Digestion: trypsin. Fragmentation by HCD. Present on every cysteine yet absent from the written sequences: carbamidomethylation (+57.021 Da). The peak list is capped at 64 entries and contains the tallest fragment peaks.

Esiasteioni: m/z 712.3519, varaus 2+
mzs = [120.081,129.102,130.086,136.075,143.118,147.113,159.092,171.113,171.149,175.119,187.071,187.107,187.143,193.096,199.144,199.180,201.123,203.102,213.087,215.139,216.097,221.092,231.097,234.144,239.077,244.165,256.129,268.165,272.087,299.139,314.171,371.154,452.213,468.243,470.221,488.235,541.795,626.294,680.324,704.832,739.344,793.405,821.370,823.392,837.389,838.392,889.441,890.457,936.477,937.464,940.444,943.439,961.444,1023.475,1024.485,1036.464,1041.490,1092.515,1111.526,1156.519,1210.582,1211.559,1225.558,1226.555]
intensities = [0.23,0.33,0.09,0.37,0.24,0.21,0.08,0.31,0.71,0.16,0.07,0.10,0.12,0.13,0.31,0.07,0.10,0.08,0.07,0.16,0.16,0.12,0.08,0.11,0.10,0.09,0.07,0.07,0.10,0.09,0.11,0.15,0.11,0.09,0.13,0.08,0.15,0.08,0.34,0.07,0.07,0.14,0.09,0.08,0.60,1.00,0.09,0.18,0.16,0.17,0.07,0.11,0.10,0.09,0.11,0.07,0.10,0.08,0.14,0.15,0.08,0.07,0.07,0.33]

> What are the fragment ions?
147.113 y1
234.144 y2
626.294 y5
837.389 y7
1225.558 y11
199.144 b2
314.171 b3
488.235 b5
129.102 y1-H2O
130.086 y1-NH3
1092.515 y10-H2O
470.221 b5-H2O
171.149 a2
120.081 imm F

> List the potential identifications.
{"VVDSSVPNNMFSK": "99%"}

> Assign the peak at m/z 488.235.
That's b5 at m/z 488.235, in other words the first 5 residues (VVDSS), charge 1+.

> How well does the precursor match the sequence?
Taking 712.3479 as the calculated m/z, the error equals +5.6 ppm.

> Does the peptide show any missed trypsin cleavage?
Zero missed sites.

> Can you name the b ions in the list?
b2, b3 and b5.